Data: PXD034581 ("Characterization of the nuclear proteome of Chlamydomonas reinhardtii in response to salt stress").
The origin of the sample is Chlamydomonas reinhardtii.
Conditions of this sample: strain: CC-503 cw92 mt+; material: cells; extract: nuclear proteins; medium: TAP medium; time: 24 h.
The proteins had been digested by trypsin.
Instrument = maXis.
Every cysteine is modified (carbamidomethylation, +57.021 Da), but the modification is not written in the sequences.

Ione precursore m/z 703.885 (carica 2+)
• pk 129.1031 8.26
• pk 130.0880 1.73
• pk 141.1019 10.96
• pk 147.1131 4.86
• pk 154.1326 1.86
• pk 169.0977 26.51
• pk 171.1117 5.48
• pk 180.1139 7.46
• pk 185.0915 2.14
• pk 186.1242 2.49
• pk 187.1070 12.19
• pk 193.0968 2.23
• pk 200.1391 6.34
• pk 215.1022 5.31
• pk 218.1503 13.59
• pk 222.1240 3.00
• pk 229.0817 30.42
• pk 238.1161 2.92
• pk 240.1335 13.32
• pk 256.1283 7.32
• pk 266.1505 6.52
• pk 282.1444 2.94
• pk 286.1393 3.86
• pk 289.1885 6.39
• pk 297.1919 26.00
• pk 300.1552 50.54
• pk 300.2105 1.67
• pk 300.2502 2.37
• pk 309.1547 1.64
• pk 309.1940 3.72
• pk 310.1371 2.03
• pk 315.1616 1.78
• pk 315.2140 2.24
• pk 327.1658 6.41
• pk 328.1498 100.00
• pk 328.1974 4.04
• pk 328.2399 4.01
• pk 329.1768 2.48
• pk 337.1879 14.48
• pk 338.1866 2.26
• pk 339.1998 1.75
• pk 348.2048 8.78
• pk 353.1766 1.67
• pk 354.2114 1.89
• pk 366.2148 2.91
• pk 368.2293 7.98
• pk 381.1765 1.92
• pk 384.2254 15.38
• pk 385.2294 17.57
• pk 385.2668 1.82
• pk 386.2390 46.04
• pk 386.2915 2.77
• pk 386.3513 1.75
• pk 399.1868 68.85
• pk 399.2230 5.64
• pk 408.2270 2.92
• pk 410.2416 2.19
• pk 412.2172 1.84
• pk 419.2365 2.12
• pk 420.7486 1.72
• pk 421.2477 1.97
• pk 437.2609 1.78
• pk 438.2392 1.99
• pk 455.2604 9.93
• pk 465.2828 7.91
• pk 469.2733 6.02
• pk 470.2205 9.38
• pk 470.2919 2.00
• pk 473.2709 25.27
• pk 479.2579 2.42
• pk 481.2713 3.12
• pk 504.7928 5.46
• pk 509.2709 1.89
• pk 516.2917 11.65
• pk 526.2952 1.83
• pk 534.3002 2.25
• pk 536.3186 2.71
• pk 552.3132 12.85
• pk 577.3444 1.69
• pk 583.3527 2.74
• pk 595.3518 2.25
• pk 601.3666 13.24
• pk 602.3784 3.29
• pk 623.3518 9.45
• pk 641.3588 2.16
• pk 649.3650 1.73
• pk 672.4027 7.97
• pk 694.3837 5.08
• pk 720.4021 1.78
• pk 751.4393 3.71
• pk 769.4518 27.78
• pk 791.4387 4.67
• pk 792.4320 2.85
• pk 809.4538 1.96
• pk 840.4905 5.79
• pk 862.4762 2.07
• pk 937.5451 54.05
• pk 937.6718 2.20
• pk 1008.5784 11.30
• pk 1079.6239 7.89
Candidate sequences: {"[Acetyl]-ADVAAPAPAKSPAAK": "99%"}
Chemical formula: C62H103N17O20
Calculated mass: 1405.7565 Da
Backbone bonds with an ion: 13 of 14
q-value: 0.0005
Protein match: Histone H1 (ch1, Q39576)
Neutral mass: 1405.755 Da
Ion assignments:
  147.1131 y1
  218.1503 y2
  289.1885 y3
  386.2390 y4
  473.2709 y5
  601.3666 y6
  672.4027 y7
  769.4518 y8
  385.2294 y8^2
  840.4905 y9
  420.7486 y9^2
  937.5451 y10
  469.2733 y10^2
  1008.5784 y11
  504.7928 y11^2
  1079.6239 y12
  229.0817 b2
  328.1498 b3
  399.1868 b4
  470.2205 b5
  129.1031 y1-H2O
  130.0880 y1-NH3
  200.1391 y2-H2O
  368.2293 y4-H2O
  455.2604 y5-H2O
  583.3527 y6-H2O
  328.1974 y7-NH3^2
  751.4393 y8-H2O
  310.1371 b3-H2O
  381.1765 b4-H2O
  300.1552 a3
  141.1019 internal AP-CO
  169.0977 internal AP
  171.1117 internal VA
  185.0915 internal SP
  187.1070 internal DV-CO
  215.1022 internal DV
  238.1161 internal SPA-H2O
  240.1335 internal AAP
  256.1283 internal SPA
  266.1505 internal PAP
  286.1393 internal DVA
  297.1919 internal PAK
  327.1658 internal SPAA
  337.1879 internal APAP
  339.1998 internal VAAP
  384.2254 internal PAKS
  465.2828 internal PAPAK
  552.3132 internal PAPAKS